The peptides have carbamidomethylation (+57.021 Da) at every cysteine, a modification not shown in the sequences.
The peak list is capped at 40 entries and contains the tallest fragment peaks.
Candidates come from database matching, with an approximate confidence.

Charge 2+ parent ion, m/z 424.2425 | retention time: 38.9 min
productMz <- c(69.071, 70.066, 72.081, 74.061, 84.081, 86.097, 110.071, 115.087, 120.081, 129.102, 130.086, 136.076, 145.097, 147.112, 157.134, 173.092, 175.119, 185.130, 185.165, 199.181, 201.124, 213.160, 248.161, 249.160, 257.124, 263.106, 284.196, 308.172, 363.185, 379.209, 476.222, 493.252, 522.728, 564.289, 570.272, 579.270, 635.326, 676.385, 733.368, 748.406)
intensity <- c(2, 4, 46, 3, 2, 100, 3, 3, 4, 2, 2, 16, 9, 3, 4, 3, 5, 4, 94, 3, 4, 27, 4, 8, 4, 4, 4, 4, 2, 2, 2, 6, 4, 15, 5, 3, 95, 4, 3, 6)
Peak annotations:
y1: 175.119
y3: 379.209
y4: 493.252
y5: 564.289
y6: 635.326
y7: 748.406
b2: 213.160
b3: 284.196
y4-NH3: 476.222
a2: 185.165
IA-CO internal: 157.134
IA internal: 185.130
AAN internal: 257.124
immonium V: 72.081
immonium L/I: 86.097
immonium F: 120.081
First choice: VIAANFGR (secure, 99%)
PTMs: none; Elemental formula: C38H62N12O10; Precursor mass error: -0.9 ppm; Bonds covered: 6 of 7; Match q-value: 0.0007; Precursor neutral mass: 846.470 Da; Residues the ladder does not order: F6-G7

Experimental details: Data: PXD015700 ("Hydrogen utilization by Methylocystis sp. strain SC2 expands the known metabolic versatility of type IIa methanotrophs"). In terms of species, the sample is from Methylocystis hydrogenophila. Conditions of this sample: strain: SC2; material: cells. Protein digestion was performed with trypsin. The instrument in this experiment was Q Exactive.